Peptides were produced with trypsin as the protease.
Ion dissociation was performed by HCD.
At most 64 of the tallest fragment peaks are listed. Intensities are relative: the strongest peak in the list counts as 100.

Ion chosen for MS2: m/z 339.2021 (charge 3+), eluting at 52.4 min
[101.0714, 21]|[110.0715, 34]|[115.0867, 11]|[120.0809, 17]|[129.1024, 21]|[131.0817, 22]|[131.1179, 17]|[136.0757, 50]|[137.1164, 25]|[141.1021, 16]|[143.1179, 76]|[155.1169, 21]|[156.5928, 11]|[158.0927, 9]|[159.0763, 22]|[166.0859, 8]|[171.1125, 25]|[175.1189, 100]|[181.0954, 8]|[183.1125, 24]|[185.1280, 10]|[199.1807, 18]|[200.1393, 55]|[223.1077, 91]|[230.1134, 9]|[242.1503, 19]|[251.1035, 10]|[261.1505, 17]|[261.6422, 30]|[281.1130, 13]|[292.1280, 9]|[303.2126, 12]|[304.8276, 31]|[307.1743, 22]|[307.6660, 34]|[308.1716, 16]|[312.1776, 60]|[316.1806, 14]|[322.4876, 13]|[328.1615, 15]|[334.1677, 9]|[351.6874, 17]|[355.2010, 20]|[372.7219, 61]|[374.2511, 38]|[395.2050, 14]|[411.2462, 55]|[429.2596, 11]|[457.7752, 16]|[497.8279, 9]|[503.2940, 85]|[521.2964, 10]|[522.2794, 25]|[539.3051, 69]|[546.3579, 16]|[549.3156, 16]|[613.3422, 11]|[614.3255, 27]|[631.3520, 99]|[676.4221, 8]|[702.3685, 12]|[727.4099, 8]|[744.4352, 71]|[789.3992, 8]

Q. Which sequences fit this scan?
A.
  TGILQEAKR, 0.99

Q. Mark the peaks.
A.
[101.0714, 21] immonium Q|[110.0715, 34] unassigned|[115.0867, 11] unassigned|[120.0809, 17] unassigned|[129.1024, 21] unassigned|[131.0817, 22] a(2)|[131.1179, 17] unassigned|[136.0757, 50] unassigned|[137.1164, 25] unassigned|[141.1021, 16] unassigned|[143.1179, 76] unassigned|[155.1169, 21] unassigned|[156.5928, 11] unassigned|[158.0927, 9] y(1)-NH3|[159.0763, 22] b(2)|[166.0859, 8] unassigned|[171.1125, 25] unassigned|[175.1189, 100] y(1)|[181.0954, 8] unassigned|[183.1125, 24] unassigned|[185.1280, 10] unassigned|[199.1807, 18] unassigned|[200.1393, 55] unassigned|[223.1077, 91] unassigned|[230.1134, 9] unassigned|[242.1503, 19] unassigned|[251.1035, 10] unassigned|[261.1505, 17] unassigned|[261.6422, 30] unassigned|[281.1130, 13] unassigned|[292.1280, 9] unassigned|[303.2126, 12] y(2)|[304.8276, 31] unassigned|[307.1743, 22] y(5)-H2O++|[307.6660, 34] y(5)-NH3++|[308.1716, 16] unassigned|[312.1776, 60] unassigned|[316.1806, 14] y(5)++|[322.4876, 13] unassigned|[328.1615, 15] unassigned|[334.1677, 9] unassigned|[351.6874, 17] unassigned|[355.2010, 20] unassigned|[372.7219, 61] y(6)++|[374.2511, 38] y(3)|[395.2050, 14] unassigned|[411.2462, 55] unassigned|[429.2596, 11] y(7)++|[457.7752, 16] y(8)++|[497.8279, 9] unassigned|[503.2940, 85] y(4)|[521.2964, 10] unassigned|[522.2794, 25] unassigned|[539.3051, 69] unassigned|[546.3579, 16] unassigned|[549.3156, 16] unassigned|[613.3422, 11] y(5)-H2O|[614.3255, 27] y(5)-NH3|[631.3520, 99] y(5)|[676.4221, 8] unassigned|[702.3685, 12] unassigned|[727.4099, 8] y(6)-NH3|[744.4352, 71] y(6)|[789.3992, 8] unassigned